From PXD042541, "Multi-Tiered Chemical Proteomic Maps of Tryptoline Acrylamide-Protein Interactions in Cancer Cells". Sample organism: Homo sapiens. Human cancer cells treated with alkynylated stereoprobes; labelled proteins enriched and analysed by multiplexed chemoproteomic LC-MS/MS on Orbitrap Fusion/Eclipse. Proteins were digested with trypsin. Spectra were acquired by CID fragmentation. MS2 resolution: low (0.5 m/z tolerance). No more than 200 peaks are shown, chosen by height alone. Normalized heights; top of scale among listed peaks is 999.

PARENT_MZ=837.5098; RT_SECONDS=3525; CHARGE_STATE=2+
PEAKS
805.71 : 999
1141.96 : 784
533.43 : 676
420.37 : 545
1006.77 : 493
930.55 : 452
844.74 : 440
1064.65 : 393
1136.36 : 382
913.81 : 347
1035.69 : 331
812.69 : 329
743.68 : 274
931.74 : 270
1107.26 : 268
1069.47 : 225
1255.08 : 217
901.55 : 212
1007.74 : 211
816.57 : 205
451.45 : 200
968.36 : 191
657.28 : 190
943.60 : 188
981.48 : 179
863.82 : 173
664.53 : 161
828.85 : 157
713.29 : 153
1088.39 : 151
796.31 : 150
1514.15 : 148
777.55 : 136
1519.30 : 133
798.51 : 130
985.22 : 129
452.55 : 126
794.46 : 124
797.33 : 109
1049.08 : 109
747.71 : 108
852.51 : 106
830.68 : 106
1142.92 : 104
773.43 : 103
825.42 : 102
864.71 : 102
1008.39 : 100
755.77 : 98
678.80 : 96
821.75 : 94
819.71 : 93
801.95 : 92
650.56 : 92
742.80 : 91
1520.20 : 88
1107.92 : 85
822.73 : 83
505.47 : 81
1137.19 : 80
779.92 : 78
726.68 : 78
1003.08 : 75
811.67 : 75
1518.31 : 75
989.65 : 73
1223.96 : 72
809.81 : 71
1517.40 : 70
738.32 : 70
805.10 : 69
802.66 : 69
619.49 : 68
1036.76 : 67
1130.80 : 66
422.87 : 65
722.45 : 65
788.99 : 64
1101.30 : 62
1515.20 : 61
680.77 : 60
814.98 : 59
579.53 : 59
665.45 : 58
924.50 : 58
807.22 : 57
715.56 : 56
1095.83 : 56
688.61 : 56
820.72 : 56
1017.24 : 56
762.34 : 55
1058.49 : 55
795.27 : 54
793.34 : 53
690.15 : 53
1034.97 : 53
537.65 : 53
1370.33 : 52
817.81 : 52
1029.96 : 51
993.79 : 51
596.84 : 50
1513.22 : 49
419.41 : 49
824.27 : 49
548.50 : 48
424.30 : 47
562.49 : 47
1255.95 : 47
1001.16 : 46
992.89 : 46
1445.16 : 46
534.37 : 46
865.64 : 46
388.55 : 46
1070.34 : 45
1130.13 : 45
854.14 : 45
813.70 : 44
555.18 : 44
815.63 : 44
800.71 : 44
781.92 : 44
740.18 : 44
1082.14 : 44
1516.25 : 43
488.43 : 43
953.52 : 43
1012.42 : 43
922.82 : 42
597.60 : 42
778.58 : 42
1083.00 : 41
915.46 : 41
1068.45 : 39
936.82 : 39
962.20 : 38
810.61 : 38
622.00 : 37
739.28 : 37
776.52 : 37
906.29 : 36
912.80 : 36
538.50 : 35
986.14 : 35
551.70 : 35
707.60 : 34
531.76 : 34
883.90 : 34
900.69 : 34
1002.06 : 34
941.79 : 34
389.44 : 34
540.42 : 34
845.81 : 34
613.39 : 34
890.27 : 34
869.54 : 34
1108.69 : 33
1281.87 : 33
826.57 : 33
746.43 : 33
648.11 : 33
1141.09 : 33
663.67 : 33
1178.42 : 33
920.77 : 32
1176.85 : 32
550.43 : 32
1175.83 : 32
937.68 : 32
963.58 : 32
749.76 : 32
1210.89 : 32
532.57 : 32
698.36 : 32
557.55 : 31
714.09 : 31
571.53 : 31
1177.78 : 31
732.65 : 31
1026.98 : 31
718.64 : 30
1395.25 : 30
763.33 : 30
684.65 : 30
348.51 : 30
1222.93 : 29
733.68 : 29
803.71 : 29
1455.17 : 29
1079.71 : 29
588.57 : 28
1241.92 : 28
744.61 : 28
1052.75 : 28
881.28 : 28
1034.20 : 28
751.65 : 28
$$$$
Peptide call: (tmtpro)-DIPLSPPAQK(tmtpro)
Reliability: 99%
Also possible: none close
Modifications: a TMTpro tag on the N-terminus and a TMTpro tag on K10
Elemental formula: C64[13C]14H130N14[15N]4O21
Theoretical neutral mass: 1673.0009 Da
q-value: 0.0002
Taxon: Homo sapiens
Precursor neutral mass: 1673.005 Da
Fragment assignments: 420.37 [b1], 451.45 [y1], 505.47 [a2], 533.43 [b2], 534.37 [b2 13C], 579.53 [y2], 650.56 [y3], 743.68 [b4], 744.61 [b4 13C], 747.71 [y4], 812.69 [b5-H2O], 813.70 [b5-H2O 13C], 828.85 [prec-H2O^2+], 830.68 [b5], 844.74 [y5], 845.81 [y5 13C], 931.74 [y6], 1006.77 [b7-H2O], 1007.74 [b7-H2O 13C], 1095.83 [b8], 1141.96 [y8], 1142.92 [y8 13C], 1223.96 [b9], 1255.08 [y9], 1255.95 [y9 13C]